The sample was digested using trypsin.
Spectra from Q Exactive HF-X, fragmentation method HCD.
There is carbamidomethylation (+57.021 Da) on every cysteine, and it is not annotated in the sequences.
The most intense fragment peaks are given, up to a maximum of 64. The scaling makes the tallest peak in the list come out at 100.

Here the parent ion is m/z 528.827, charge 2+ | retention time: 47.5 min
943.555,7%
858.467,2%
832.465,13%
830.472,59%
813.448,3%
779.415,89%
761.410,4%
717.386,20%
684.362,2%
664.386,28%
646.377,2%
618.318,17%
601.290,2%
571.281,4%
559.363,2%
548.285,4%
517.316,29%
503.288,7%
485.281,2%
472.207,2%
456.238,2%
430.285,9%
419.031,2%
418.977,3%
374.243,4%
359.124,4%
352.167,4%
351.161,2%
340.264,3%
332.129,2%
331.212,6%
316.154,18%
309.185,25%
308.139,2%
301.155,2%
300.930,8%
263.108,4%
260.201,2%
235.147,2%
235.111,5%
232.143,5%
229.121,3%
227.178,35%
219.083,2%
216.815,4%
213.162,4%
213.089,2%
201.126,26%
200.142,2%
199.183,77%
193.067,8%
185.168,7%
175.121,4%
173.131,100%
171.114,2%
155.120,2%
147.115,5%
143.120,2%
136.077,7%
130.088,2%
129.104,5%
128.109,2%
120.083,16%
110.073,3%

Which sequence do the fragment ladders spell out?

Precursor: m/z 528.827; charge: 2+; neutral mass: 1055.639 Da.

Starting from water plus a proton (19.018), the y series reads from the C-terminus:
y1 147.115: +128.097 = K
y2 260.201: +113.086 = L/I
y3 374.243: +114.042 = N
y4 503.288: +129.045 = E
y5 618.318: +115.030 = D
y6 717.386: +99.068 = V
y7 830.472: +113.086 = L/I
y8 943.555: +113.083 = L/I
Subtract the last y ion from the whole peptide (MH+): 113.09 = L/I

b ladder as read from the N-terminus, with a proton (1.007) as the base:
b2 227.178: +226.171 = a gap consistent with L/I + L/I
b3 340.264: +113.086 = L/I

IILVDENLK, calculated mass 1055.623 Da, is the peptide that was matched. The mass differences alone cannot distinguish L from I.

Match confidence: near certain, 99%
Identified fragments: 147.12 is y1, 260.20 is y2, 374.24 is y3, 503.29 is y4, 618.32 is y5, 717.39 is y6, 830.47 is y7, 943.56 is y8, 227.18 is b2, 340.26 is b3, 129.10 is y1-H2O, 130.09 is y1-NH3, 485.28 is y4-H2O, 601.29 is y5-NH3, 813.45 is y7-NH3, 199.18 is a2, 185.17 is int LV-CO, 213.16 is int LV, 359.12 is int DEN, 472.21 is int DENL